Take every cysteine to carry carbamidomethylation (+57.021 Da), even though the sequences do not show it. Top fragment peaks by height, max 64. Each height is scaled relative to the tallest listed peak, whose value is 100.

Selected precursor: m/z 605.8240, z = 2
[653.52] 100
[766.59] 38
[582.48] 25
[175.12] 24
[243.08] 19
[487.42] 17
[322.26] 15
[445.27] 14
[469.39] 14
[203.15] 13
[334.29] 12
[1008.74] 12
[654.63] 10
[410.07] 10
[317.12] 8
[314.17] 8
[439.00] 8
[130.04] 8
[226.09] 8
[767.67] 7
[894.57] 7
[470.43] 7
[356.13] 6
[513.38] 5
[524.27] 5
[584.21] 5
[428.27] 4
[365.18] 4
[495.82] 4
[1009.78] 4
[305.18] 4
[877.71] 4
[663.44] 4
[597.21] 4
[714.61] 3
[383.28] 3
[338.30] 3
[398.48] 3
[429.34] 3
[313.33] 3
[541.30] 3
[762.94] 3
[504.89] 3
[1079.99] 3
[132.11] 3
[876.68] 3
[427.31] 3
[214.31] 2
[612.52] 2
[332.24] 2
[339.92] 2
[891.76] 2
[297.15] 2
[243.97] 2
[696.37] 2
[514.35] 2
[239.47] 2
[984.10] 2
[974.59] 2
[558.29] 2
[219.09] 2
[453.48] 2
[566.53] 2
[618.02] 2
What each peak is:
322.26: y2 +FR
469.39: y3 +F
582.48: y4 +L
653.52: y5 +A
766.59: y6 +I
894.57: y7 +Q
1008.74: y8 +N
504.89: y8^2
203.15: b2 +MA
317.12: b3 +N
445.27: b4 +Q
558.29: b5 +I
305.18: y2-NH3
877.71: y7-NH3
427.31: b4-H2O
428.27: b4-NH3
541.30: b5-NH3
175.12: y1 or a2
654.63: y5 iso1
767.67: y6 iso1
1009.78: y8 iso1
Plausible peptides:
1. MANQIALFFR	99%
Modified residues: none
Chemical formula: C56H87N15O13S
Mass error: +0.5 ppm
Share of listed intensity explained: 62%
Bond coverage: 7 of 9
Order taken from the database: M1-A2, F9-R10

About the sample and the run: The sample was prepared from Methylorubrum extorquens PA1. Recorded for this sample: strain: PA1; material: bacterial cells. Proteolysis: trypsin. Fragmentation: HCD; instrument: Orbitrap Fusion. MS2 resolution: low (0.5 m/z tolerance).